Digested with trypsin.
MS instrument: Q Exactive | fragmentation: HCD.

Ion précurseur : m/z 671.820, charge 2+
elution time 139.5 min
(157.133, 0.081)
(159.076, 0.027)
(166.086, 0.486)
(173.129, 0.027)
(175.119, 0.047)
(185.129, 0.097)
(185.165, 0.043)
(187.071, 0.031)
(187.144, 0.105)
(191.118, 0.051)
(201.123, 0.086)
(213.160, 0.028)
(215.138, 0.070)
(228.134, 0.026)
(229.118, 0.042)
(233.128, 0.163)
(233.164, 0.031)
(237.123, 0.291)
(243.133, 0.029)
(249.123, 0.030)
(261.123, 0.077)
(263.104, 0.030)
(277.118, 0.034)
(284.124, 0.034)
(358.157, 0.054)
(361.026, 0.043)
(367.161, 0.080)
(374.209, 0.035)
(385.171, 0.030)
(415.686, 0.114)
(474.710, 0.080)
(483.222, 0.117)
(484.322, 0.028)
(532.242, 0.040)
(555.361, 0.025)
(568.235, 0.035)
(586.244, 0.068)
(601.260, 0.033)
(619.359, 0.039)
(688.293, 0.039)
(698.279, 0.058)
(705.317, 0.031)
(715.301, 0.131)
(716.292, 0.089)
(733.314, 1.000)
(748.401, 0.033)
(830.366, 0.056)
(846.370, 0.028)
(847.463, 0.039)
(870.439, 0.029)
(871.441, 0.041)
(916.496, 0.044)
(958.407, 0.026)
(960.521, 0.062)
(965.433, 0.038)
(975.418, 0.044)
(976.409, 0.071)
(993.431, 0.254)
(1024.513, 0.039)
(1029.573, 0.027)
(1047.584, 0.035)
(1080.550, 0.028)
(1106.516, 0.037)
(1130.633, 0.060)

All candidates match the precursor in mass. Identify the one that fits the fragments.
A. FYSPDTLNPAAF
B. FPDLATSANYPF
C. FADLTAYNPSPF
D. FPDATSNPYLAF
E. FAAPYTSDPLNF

D, peptide FPDATSNPYLAF. Matched b and y ions: 3 for A, 1 for B, 1 for C, 7 for D and 1 for E.

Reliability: 95%
Peak identities: internal LA-CO 157.133; internal DA-CO 159.076; y(1) 166.086; internal LA 185.129; internal DA 187.071; internal PY-CO 233.128; y(2) 237.123; internal PY 261.123; internal PDA 284.124; internal PYL 374.209; internal PDAT 385.171; b(5) 532.242; internal PDATSN 586.244; b(6)-H2O 601.260; a(7) 705.317; b(7)-H2O 715.301; b(7)-NH3 716.292; b(7) 733.314; b(8) 830.366; a(9) 965.433; b(9)-H2O 975.418; b(9)-NH3 976.409; b(9) 993.431; b(10) 1106.516